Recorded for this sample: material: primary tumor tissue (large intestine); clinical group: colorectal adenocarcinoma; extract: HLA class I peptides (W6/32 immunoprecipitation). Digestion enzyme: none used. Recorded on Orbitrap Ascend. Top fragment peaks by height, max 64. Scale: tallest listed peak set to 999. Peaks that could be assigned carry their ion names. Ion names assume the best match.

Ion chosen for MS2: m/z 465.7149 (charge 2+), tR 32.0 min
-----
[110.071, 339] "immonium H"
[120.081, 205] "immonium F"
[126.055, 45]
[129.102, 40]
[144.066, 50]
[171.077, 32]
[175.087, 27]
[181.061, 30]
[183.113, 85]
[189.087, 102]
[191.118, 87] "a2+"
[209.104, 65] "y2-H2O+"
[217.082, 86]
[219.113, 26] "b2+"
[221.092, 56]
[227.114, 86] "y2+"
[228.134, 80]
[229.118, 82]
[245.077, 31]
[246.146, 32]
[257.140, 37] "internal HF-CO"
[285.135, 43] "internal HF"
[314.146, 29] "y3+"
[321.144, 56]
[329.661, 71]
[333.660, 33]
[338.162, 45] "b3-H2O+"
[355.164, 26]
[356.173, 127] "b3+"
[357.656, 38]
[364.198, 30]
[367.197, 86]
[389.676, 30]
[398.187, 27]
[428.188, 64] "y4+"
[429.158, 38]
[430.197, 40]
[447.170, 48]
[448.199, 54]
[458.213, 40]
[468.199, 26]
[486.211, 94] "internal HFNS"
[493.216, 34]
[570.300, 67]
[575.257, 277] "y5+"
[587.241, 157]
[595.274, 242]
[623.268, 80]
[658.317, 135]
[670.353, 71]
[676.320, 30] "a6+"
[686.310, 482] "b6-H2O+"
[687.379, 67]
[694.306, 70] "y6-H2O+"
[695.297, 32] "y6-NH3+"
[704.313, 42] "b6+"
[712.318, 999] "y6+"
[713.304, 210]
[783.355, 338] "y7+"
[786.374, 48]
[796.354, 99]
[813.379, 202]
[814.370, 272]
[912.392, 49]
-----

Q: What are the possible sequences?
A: FAHFNSHA
Est. probability: 99%

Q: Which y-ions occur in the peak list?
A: y2, y3, y4, y5, y6 and y7.

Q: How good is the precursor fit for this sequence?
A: The error is +0.9 ppm relative to the theoretical m/z of 465.7145.

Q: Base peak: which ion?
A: The signal at m/z 712.318 is annotated y6+: the last 6 residues (HFNSHA), charge 1+.

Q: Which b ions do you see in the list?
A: b2, b3 and b6.